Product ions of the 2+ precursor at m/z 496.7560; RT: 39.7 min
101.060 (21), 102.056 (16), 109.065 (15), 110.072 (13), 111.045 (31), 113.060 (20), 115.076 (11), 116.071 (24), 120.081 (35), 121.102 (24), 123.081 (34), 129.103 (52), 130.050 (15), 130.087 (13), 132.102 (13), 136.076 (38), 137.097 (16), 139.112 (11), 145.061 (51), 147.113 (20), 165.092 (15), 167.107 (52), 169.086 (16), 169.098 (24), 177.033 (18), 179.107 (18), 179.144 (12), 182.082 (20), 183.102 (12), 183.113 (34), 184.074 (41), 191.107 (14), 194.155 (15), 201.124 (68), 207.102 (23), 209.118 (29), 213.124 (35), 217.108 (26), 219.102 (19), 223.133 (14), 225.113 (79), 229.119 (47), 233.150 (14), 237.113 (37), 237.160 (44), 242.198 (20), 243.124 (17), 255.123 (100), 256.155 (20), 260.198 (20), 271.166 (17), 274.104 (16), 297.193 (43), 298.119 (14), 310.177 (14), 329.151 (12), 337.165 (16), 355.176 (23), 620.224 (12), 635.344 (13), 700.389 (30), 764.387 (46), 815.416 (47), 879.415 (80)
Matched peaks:
m/z 147.113: y1
m/z 260.198: y2
m/z 635.344: y5
m/z 764.387: y6
m/z 879.415: y7
m/z 229.119: b2
m/z 620.224: b5
m/z 129.103: y1-H2O
m/z 130.087: y1-NH3
m/z 700.389: y6-CH4SO
m/z 815.416: y7-CH4SO
m/z 201.124: a2
m/z 102.056: imm. E
Peptide call: LDEDM(+15.99)LLK (prob. 99%)
PTMs: oxidation on M5 | Formula: C42H73N9O16S | Precursor mass error: +7.9 ppm | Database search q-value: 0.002 | From protein: Secretogranin-2 (Scg2, Q03517) | Residues: 585-592 | Organism: Mus musculus | Neutral mass: 991.497 Da

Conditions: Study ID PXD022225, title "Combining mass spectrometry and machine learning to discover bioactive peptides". Species sampled: Mus musculus. Sample details: material: brain; strain: C57BL/KS; genotype: Lepr db/+; health: lean control; time: age 15 weeks. Enzyme: none (no digestion step). The method of fragmentation was HCD.